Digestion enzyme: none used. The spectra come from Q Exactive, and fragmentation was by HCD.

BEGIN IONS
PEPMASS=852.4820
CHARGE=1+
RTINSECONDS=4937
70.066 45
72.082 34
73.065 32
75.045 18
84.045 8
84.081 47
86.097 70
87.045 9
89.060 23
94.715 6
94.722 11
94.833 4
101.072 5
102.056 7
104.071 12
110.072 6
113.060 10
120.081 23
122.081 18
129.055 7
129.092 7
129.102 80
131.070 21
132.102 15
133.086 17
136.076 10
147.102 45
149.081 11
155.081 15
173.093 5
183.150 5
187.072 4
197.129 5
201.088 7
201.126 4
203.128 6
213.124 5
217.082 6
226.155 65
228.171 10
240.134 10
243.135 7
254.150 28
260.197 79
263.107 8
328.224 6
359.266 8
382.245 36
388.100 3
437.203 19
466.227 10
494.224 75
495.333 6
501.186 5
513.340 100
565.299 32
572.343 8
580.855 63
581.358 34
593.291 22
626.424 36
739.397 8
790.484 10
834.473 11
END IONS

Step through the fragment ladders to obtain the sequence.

The neutral mass calculated from the precursor m/z 852.4820 and charge 1+ is 851.475 Da.

y series, read from the C-terminus, beginning at water plus a proton (19.018):
y1 132.102: +113.084 = L/I
y2 260.197: +128.095 = K
y3 359.266: +99.069 = V
y5 513.340: +154.074 = possibly G + P
y6 626.424: +113.084 = L/I
Interval from the last y ion to the full peptide (MH+): 226.06 = residues not identified by this step

Reading the b ions from the N-terminus, with a proton (1.007) as the start:
b 437.203: +436.196 = residues not identified by this step
b 494.224: +57.021 = G
b 593.291: +99.067 = V
Gap between the last b ion and the whole peptide (MH+, less water): 241.18 = possibly K + L/I

Between the cleavages of b 437.203 and y 513.340, by the precursor mass: 97.05 = P

Result: (226.06 Da)LPGVKL, incomplete where a mass is shown. L = Leu or Ile.

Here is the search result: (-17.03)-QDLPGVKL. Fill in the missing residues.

226.06 Da is (-17.03)-QD, whose residues add up to 226.059.
Peptide mass: 851.475 Da (calculated).

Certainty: firm, 99%
Fragment ions: 513.340 y5 | 260.197 y2 | 494.224 b5 | 86.097 imm. L/I | 84.081 imm. K-NH3 | 70.066 imm. P | 626.424 y6 | 382.245 internal PGVK | 72.082 imm. V | 565.299 a6 | 254.150 internal PGV | 593.291 b6 | 437.203 b4 | 132.102 y1 | 834.473 prec-H2O | 466.227 a5 | 84.045 a1 | 359.266 y3 | 101.072 imm. Q